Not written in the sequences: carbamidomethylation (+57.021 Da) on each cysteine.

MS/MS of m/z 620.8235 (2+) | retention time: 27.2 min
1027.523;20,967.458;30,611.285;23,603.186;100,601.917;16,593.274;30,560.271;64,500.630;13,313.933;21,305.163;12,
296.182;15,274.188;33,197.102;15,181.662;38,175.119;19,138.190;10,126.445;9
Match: GRPQGDQVEVR, 0.90
Calculated monoisotopic mass: 1239.6320 Da
Error: +0.4 ppm
Intensity explained: 36%
Cleavages seen: 4 of 10
Organism: Mycobacterium tuberculosis
Measured neutral mass: 1239.632 Da
Fragment annotation: 274.188: y2+, 593.274: b6-H2O+, 967.458: b9+, 611.285: b6+, 1027.523: y9+, 175.119: y1+, 197.102: b2-NH3+

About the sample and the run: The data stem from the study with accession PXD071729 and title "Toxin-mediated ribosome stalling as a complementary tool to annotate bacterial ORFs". The sample material stems from Mycobacterium tuberculosis H37Rv. Proteolysis was carried out with trypsin. These spectra were measured on Orbitrap Eclipse.